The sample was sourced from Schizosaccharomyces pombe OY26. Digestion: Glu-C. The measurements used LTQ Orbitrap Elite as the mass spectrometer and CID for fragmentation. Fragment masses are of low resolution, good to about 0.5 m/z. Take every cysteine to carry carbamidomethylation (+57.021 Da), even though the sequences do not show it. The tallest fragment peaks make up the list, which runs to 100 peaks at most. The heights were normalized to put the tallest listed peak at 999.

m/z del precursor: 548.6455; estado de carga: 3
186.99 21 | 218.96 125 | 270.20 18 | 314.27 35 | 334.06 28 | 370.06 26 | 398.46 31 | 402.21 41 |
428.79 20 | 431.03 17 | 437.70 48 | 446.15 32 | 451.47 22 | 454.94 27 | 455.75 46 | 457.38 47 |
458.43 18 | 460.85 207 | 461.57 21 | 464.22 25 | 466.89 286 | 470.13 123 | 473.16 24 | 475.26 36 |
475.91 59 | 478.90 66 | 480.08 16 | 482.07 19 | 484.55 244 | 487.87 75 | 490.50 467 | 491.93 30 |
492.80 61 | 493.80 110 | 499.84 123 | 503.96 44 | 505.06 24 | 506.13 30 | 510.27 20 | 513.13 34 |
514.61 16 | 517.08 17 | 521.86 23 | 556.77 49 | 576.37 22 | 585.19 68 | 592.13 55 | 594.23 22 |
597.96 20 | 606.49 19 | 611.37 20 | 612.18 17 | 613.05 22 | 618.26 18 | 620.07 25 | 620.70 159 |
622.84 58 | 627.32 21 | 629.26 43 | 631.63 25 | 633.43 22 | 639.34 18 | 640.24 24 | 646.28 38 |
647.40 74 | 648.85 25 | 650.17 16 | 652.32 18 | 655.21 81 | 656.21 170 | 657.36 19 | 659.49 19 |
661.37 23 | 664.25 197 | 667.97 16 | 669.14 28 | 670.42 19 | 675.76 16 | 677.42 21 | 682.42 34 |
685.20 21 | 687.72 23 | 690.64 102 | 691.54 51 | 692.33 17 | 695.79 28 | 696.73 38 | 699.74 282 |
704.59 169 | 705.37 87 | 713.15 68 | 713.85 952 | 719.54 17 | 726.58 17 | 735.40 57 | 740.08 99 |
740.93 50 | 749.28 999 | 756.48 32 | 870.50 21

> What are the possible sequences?
IRKWATNKLGASVAE, 99%

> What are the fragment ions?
{"y2": 218.96, "y7": 646.28, "b6": 756.48, "b11(2+)": 620.70, "b12(2+)": 664.25, "b13(2+)": 713.85, "b14(2+)": 749.28, "b13-H2O(2+)": 704.59, "b14-H2O(2+)": 740.08, "b8(2+) or b14(3+)": 499.84, "b5 or b12-H2O(2+)": 655.21}

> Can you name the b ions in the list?
b6, b11, b12, b13 and b14.

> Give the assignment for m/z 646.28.
The ion observed at m/z 646.28 is y7. It represents the last 7 residues (LGASVAE), charge 1+.

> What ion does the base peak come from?
m/z 749.28 represents b14(2+), namely the first 14 residues (IRKWATNKLGASVA), charge 2+.